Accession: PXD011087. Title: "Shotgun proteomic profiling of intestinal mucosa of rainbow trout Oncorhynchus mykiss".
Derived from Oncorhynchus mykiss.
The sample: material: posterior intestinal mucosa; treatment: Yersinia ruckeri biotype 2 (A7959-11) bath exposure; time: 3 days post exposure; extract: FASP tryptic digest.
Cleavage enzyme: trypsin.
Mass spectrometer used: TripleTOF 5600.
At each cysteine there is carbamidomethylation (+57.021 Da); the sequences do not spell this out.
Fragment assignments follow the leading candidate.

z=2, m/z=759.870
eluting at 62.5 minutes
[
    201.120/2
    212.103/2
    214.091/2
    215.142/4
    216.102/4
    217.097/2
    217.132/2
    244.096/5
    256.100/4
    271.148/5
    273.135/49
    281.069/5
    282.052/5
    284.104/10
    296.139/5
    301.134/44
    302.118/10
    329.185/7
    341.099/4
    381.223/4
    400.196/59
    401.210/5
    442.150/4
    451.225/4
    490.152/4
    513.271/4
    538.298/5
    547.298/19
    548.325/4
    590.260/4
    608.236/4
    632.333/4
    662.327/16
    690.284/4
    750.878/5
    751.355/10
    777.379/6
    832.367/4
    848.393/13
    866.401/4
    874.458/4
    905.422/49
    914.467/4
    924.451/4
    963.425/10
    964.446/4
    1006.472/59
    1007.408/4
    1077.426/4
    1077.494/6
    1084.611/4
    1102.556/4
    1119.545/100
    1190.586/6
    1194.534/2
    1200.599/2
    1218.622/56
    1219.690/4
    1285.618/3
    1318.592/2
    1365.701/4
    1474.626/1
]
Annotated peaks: y4 (547.30) | y5 +D (662.33) | y7 +AD (848.39) | y8 +G (905.42) | y9 +T (1006.47) | y10 +I (1119.55) | y11 +V (1218.62) | b2 +NW (301.13) | b3 +V (400.20) | y11-H2O (1200.60) | b2-NH3 (284.10) | a2 (273.14) | precursor-H2O(2+) (750.88) | precursor-NH3(2+) (751.36)
Proposed sequence: NWVITGADDMQIR 99%
Modifications: none
Molecular formula: C65H103N19O21S
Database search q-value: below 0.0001